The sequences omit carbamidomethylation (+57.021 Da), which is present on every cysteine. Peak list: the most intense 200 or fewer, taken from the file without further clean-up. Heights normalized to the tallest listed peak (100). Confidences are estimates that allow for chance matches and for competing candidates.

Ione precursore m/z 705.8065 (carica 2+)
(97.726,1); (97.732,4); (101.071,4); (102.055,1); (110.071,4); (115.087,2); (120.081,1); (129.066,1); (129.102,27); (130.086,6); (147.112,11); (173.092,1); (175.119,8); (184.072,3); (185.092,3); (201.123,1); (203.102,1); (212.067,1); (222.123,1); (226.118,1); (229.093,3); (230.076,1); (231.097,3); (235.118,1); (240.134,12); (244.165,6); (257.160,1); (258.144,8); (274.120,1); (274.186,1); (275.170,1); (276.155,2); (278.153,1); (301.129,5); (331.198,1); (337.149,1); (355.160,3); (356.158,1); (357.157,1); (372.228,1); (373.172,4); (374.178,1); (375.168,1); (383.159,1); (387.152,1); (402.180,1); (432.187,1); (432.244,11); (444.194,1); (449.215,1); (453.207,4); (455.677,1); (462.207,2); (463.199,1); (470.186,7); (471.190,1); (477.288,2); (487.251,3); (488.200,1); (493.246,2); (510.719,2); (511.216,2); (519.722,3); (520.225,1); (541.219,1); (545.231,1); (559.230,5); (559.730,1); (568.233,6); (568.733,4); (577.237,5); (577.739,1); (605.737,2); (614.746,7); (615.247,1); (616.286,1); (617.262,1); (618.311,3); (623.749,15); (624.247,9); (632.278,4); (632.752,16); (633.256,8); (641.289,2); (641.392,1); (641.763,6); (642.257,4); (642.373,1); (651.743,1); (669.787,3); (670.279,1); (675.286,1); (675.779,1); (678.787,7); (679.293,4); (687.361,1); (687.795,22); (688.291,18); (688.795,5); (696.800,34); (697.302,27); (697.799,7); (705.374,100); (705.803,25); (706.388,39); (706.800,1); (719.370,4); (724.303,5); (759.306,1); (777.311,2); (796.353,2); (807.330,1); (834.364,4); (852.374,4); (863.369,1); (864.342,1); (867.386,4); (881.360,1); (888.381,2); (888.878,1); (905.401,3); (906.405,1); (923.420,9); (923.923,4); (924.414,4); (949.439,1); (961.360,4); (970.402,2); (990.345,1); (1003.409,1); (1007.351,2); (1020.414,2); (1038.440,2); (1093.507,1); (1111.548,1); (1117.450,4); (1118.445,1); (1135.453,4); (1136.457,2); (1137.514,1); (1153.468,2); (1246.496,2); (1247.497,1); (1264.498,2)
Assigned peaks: no ion series assigned
Assignment: not identified
Observed mass: 1409.598 Da

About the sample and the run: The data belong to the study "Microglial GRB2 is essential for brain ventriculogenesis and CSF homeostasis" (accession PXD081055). The material is from Mus musculus. Recorded for this sample: material: whole brain; genotype: wild type (Grb2 fl/fl control). Proteolytic enzyme: trypsin. Spectra from Q Exactive Plus, fragmentation method HCD.